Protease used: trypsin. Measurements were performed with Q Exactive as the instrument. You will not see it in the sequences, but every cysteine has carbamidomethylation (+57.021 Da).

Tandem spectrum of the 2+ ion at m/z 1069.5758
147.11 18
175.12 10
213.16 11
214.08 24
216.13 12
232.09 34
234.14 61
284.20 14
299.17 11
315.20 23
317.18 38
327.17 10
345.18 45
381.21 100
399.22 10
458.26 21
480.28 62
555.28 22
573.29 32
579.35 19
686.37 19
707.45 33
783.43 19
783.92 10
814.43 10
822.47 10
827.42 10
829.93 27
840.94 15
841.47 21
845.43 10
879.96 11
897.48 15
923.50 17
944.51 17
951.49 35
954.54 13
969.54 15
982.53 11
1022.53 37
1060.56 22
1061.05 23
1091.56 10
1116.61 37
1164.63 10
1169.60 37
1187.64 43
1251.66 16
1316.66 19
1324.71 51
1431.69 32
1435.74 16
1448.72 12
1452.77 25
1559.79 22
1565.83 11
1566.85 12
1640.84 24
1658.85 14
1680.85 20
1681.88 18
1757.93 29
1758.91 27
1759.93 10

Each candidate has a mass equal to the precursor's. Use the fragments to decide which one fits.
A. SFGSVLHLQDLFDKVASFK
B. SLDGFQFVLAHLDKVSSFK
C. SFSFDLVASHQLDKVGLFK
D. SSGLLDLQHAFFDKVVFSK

D; SSGLLDLQHAFFDKVVFSK. Series b and y, matched ions: 5 for A, 5 for B, 1 for C and 32 for D.

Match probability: 90%
Interpreted peaks:
147.11 y1 +K
234.14 y2 +S
381.21 y3 +F
480.28 y4 +V
579.35 y5 +V
707.45 y6 +K
822.47 y7 +D
969.54 y8 +F
1116.61 y9 +F
1187.64 y10 +A
1324.71 y11 +H
1452.77 y12 +Q
1565.83 y13 +L
783.43 y13²⁺
840.94 y14²⁺ +D
897.48 y15²⁺ +L
982.53 y17²⁺ +GL
232.09 b3 +SSG
345.18 b4 +L
458.26 b5 +L
573.29 b6 +D
686.37 b7 +L
814.43 b8 +Q
951.49 b9 +H
1022.53 b10 +A
1169.60 b11 +F
1316.66 b12 +F
1431.69 b13 +D
1559.79 b14 +K
1658.85 b15 +V
829.93 b15²⁺
1757.93 b16 +V
216.13 y2-H2O
1435.74 y12-NH3
214.08 b3-H2O
327.17 b4-H2O
555.28 b6-H2O
1640.84 b15-H2O
317.18 a4
1060.56 parent-H2O²⁺
1061.05 parent-NH3²⁺
284.20 internal-GLL
399.22 internal-GLLD
1566.85 y13 M+1